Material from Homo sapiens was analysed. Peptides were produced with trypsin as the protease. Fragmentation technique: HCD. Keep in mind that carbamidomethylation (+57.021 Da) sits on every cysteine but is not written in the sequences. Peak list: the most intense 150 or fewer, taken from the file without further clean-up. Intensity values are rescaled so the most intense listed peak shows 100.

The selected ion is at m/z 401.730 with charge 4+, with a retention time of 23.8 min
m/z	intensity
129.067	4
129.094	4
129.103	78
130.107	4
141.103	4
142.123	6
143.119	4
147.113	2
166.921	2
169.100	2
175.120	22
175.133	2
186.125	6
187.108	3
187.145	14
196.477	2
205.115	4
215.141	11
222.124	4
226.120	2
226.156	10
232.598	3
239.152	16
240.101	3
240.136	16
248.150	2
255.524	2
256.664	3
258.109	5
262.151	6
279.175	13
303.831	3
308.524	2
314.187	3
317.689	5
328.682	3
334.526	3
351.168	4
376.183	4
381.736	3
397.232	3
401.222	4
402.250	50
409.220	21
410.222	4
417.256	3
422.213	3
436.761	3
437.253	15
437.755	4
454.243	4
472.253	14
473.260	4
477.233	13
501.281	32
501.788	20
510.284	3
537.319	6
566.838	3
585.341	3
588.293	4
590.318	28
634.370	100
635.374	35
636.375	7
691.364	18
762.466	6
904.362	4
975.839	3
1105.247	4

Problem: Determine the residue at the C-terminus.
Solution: Residue: arginine (R).

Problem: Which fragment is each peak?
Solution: y_1 +R at 175.120 | y_2 +S at 262.151 | y_3 +F at 409.220 | y_3(2+) at 205.115 | y_4 +K at 537.319 | y_5 +P at 634.370 | y_5(2+) at 317.689 | y_6 +K at 762.466 | y_6(2+) at 381.736 | y_8(2+) +EQ at 510.284 | y_9(2+) +L at 566.838 | y_10(3+) +G at 397.232 | b_2 +GK at 186.125 | b_3 +Q at 314.187 | b_5 +TG at 472.253 | b_6 +L at 585.341 | y_7-18(2+) at 436.761 | y_7-17(2+) at 437.253 | y_8-18(2+) at 501.281 | b_2-17 at 169.100 | b_5-18 at 454.243 | internal-KP at 226.156 | internal-EQ-18 at 240.101 | internal-EQ at 258.109 | y_3 13C at 410.222 | y_7-17(2+) 13C at 437.755 | b_5 13C at 473.260 | y_8-18(2+) 13C at 501.788 | y_5 13C at 635.374 | y_5 13C2 at 636.375

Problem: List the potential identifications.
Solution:
- GKQTGLEQKPKFSR, 99%